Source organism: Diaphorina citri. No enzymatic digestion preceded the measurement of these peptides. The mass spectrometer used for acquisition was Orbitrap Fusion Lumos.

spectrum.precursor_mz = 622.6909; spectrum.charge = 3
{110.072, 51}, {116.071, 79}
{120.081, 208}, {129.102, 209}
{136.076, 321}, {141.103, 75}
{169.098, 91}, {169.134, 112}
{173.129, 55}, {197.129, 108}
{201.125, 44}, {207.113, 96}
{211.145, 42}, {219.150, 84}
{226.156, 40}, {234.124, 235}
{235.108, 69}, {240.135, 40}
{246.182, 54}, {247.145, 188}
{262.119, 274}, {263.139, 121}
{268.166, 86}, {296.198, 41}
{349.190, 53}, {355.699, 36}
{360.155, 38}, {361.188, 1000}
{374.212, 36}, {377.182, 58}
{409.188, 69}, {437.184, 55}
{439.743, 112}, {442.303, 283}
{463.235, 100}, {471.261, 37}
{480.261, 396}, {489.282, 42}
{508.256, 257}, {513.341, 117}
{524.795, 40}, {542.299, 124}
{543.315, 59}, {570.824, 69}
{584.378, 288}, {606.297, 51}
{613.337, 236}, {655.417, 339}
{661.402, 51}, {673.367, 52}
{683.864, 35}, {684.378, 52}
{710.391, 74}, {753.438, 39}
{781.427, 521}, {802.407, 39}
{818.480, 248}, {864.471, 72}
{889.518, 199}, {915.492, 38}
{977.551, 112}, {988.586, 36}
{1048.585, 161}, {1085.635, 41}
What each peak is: {"y2 +VK": 246.18, "y3^2 +V": 173.13, "y4 +P": 442.30, "y5 +A": 513.34, "y6 +A": 584.38, "y7 +A": 655.42, "y8 +Y": 818.48, "y9 +A": 889.52, "y10 +V": 988.59, "y11 +P": 1085.64, "b2 +AP": 169.10, "b5 +PLY": 542.30, "b6 +A": 613.34, "b7 +P": 710.39, "b8 +A": 781.43, "b10 +PV": 977.55, "b11 +A": 1048.59, "y1-H2O": 129.10, "a2": 141.10, "int(PV-CO)": 169.13, "int(PV)": 197.13, "int(YA-CO)": 207.11, "int(PL)": 211.15, "int(YA)": 235.11, "int(APA)": 240.14, "int(APV)": 268.17, "int(PVV)": 296.20, "int(AYAA)": 377.18, "int(PPLY)": 471.26, "imm(Y)": 136.08}
Rank 1: APPLYAPAPVAYAAAPVVK
ID confidence: 0.98
Modifications: none; Elemental formula: C91H140N20O22; Monoisotopic mass: 1865.0451 Da; Explained intensity: 51%; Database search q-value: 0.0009; Taxon: Diaphorina citri; Observed mass: 1865.051 Da; Order not fixed by the main ion series: A1-P2, P3-Y5, V18-K19